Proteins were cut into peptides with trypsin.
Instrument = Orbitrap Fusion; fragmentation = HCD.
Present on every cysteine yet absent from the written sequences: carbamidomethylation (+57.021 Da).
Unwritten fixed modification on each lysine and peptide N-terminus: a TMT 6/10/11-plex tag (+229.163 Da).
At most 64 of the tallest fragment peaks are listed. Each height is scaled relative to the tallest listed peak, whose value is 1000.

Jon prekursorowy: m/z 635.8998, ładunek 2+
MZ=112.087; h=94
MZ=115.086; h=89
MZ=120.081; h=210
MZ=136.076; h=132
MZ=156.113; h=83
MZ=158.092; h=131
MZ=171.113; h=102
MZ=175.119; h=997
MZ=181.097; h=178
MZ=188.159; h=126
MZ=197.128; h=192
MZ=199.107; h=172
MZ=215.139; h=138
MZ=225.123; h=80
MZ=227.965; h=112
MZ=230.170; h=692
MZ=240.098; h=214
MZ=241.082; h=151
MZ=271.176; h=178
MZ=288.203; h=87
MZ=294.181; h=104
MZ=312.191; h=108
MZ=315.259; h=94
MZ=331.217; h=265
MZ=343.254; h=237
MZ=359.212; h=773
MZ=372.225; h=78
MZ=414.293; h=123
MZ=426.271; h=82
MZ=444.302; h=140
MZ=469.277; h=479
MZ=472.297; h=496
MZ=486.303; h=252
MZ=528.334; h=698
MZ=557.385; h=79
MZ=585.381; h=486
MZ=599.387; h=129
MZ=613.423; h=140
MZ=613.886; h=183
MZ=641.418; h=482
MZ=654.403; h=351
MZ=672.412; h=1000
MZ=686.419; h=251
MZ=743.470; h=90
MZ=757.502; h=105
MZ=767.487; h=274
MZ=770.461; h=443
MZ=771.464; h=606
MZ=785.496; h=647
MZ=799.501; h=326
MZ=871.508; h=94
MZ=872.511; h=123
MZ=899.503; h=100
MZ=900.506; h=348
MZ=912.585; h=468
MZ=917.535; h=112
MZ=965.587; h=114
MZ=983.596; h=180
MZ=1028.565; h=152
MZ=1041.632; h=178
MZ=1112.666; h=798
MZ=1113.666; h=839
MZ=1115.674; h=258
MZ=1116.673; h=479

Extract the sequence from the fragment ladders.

Precursor (2+) at m/z 635.8998: neutral mass 1269.785 Da.

y ions, from the C-terminus, starting at water plus a proton (19.018):
y1 175.119: +156.101 = R
y2 288.203: +113.084 = L/I
y4 486.303: +198.100 = a gap that may be P + T (this step gives no order)
y5 599.387: +113.084 = L/I
y6 686.419: +87.032 = S
y7 799.501: +113.082 = L/I
y8 912.585: +113.084 = L/I
From the final y ion to the full peptide (MH+): 358.21 = E with the terminal +229.16

b series, read from the N-terminus, starting from a proton (1.007):
b1 359.212: +358.205 = E with the terminal +229.16
b2 472.297: +113.085 = L/I
b3 585.381: +113.084 = L/I
b4 672.412: +87.031 = S
b5 785.496: +113.084 = L/I
b7 983.596: +198.100 = a gap that may be P + T (this step gives no order)
The last b ion falls 269.19 short of MH+ minus water, which corresponds to a gap that may be L/I + R (this step gives no order)

Result: ELLSL(198.100 Da)LR, incomplete where a mass is shown. L is written for L/I.

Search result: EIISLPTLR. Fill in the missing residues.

The gap of 198.100 is PT, calculated 198.100.
The whole peptide comes to 1269.786 Da, against 1269.785 measured.

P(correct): 0.99
Assigned peaks:
175.119	y1
288.203	y2
486.303	y4
599.387	y5
686.419	y6
799.501	y7
912.585	y8
359.212	b1
472.297	b2
585.381	b3
672.412	b4
785.496	b5
983.596	b7
158.092	y1-NH3
271.176	y2-NH3
372.225	y3-NH3
469.277	y4-NH3
654.403	b4-H2O
767.487	b5-H2O
965.587	b7-H2O
331.217	a1
444.302	a2
557.385	a3
757.502	a5
171.113	internal PT-CO
181.097	internal PT-H2O
197.128	internal TL-H2O
199.107	internal PT
215.139	internal TL
294.181	internal LPT-H2O
312.191	internal LPT
112.087	imm(R-NH3)
230.170	tag ion